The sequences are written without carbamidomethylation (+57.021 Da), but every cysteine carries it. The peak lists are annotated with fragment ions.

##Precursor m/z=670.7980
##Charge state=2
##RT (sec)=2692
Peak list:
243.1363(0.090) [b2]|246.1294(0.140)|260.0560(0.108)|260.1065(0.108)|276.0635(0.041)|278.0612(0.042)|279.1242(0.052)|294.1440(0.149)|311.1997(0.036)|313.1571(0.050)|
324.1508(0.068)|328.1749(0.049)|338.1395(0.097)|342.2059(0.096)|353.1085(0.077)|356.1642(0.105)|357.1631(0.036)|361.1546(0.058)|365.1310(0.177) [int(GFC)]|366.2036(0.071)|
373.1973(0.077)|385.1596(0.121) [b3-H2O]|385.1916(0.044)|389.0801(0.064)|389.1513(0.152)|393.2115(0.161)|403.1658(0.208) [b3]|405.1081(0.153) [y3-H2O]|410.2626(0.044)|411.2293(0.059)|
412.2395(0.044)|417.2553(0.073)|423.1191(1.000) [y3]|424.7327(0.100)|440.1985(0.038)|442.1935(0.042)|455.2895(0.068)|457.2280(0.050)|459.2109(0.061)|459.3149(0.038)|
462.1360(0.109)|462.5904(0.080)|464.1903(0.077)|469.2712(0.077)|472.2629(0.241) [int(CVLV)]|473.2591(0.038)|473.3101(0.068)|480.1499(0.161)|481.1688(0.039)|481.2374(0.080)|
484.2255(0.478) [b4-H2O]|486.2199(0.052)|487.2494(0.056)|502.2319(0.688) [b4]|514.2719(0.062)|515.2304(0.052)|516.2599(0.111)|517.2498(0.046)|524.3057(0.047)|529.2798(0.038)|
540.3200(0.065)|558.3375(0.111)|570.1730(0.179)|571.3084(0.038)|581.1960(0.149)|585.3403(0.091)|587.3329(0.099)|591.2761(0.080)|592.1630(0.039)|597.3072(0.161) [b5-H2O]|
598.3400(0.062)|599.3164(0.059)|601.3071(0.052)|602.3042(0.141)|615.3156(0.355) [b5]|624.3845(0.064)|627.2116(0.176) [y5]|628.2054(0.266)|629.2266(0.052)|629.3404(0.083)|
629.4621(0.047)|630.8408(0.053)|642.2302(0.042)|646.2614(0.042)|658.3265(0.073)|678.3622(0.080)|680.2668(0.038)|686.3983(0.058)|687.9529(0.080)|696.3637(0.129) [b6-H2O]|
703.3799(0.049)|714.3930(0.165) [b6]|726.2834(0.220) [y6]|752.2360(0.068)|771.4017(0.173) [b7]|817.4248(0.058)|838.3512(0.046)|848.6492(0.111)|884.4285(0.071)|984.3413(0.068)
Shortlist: {"EICVLVGFCDE": "high"}
PTMs: only the fixed ones; Calculated mass: 1339.5788 Da; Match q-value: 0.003; Specificity: one end was not made by the enzyme; Stretches of unproven order: E1-I2, C9-E11

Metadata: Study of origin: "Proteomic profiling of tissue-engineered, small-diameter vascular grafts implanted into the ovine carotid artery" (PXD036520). Biological source: Ovis aries. Proteomic profiling of biodegradable small-diameter tissue-engineered vascular grafts explanted from the sheep carotid artery after long-term implantation, to find molecular signatures of graft remodelling or failure. Grafts are compared with intact contralateral carotid arteries from the same animals. The digestion used trypsin. Instrument: timsTOF Pro.